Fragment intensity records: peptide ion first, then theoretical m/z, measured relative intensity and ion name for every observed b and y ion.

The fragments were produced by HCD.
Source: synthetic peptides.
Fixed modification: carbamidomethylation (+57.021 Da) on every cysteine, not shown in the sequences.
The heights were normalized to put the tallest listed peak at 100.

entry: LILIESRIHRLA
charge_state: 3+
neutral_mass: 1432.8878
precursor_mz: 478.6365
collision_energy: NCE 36
x: [203.1390,227.1754,340.2595,359.2401,383.2458,426.7617,491.2831,496.2990,538.3348,547.8251,604.3671,609.3831,616.3853,660.9092,852.5162,981.5588]
i: [1,14,1,2,1,21,8,4,1,23,100,5,1,20,1,1]
ann: ["y2","b2","b3","y3","y6²⁺","y7²⁺","y8²⁺","y4","b9²⁺","y9²⁺","y10²⁺","y5","b10²⁺","y11²⁺","y7","y8"]

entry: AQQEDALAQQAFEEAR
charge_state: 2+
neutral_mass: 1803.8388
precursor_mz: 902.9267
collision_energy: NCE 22
x: [175.1190,200.1030,246.1561,328.1616,375.1987,457.2041,504.2412,572.2311,581.7962,643.2682,651.3097,722.3468,756.3522,803.3788,827.3893,850.4053,867.4081,955.4479,978.4639,1049.5011,1083.5065,1154.5437,1162.5851,1233.6222,1301.6121,1348.6492,1430.6547,1477.6918,1559.6973,1605.7504,1630.7344]
i: [14,21,21,19,24,16,31,17,1,31,37,41,55,57,39,47,5,20,64,100,14,15,37,19,10,22,7,16,5,9,5]
ann: ["y1","b2","y2","b3","y3","b4","y4","b5","y10²⁺","b6","y5","y6","b7","y14²⁺","b8","y7","y15²⁺","b9","y8","y9","b10","b11","y10","y11","b12","y12","b13","y13","b14","y14","b15"]

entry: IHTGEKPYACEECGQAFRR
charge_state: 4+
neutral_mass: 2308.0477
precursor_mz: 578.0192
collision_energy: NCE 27
x: [175.1190,251.1503,352.1979,447.7218,463.7402,512.2431,538.2620,548.5733,576.7643,579.2740,591.2716,634.2858,653.2930,656.7797,666.3569,686.9755,692.2983,708.3167,712.3193,732.6618,773.8299,822.3563,886.4038,950.9250,979.4358]
i: [2,29,3,3,1,4,1,15,3,1,5,1,12,7,1,100,13,1,1,5,6,34,2,1,1]
ann: ["y1","b2","b3","y7²⁺","b8²⁺","y8²⁺","b5","y13³⁺","y9²⁺","b10²⁺","y14³⁺","y15³⁺","y16³⁺","y10²⁺","b6","y17³⁺","y11²⁺","b12²⁺","b18³⁺","y18³⁺","y12²⁺","y13²⁺","y14²⁺","y15²⁺","y16²⁺"]

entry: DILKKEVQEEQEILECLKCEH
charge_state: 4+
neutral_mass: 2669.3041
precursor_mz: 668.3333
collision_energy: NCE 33
x: [156.0768,229.1183,285.1194,287.1261,342.2024,343.6682,364.2211,401.1950,413.7553,423.6835,445.1500,477.7846,488.2048,542.3058,544.7468,573.2449,601.2888,606.8271,665.8101,670.8564,686.3290,727.4349,729.8394,734.3453,735.3777,777.0436,791.9198,794.3607,814.7383,826.5033,846.3597,858.8820,922.9113,954.5618,972.4455,975.4023,1036.9668,1083.6045,1088.4863,1101.0143,1113.5879,1201.5704,1212.6471,1330.6130]
i: [100,78,9,5,13,6,2,1,3,28,40,4,23,7,48,42,31,12,27,15,22,12,17,9,37,13,11,13,16,9,27,12,2,4,3,28,3,3,21,6,2,6,2,2]
ann: ["y1","b2","y2","y4²⁺","b3","y5²⁺","b6²⁺","y9³⁺","b7²⁺","y6²⁺","y3","b8²⁺","y7²⁺","b9²⁺","y8²⁺","y4","y9²⁺","b10²⁺","y10²⁺","b11²⁺","y5","b6","y11²⁺","y17³⁺","b12²⁺","y18³⁺","b13²⁺","y12²⁺","y19³⁺","b7","y6","y13²⁺","y14²⁺","b8","y15²⁺","y7","y16²⁺","b9","y8","y17²⁺","b18²⁺","y9","b10","y10"]

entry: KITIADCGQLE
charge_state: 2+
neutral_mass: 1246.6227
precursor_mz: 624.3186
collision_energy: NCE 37
x: [148.0604,242.1863,261.1445,343.2340,456.3181,527.3552,642.3821,802.4128,859.4342,987.4928]
i: [100,17,91,15,33,30,39,13,25,41]
ann: ["y1","b2","y2","b3","b4","b5","b6","b7","b8","b9"]

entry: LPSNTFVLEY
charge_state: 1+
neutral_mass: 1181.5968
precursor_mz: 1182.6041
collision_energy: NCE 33
x: [182.0812,211.1441,298.1761,311.1237,412.2191,424.2078,513.2667,523.2762,660.3351,759.4036,872.4876,885.4352,1001.5302,1069.5200]
i: [3,32,17,5,51,7,84,3,84,100,13,1,8,4]
ann: ["y1","b2","b3","y2","b4","y3","b5","y4","b6","b7","b8","y7","b9","y9"]

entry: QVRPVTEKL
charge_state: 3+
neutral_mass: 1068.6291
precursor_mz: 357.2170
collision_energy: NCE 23
x: [132.1019,228.1343,245.6472,260.1969,343.7078,389.2395,405.7271,421.7584,469.7745,471.2926,490.2871,589.3555]
i: [57,9,15,63,7,30,6,30,84,37,100,10]
ann: ["y1","b2","y4²⁺","y2","y6²⁺","y3","b7²⁺","y7²⁺","b8²⁺","y8²⁺","y4","y5"]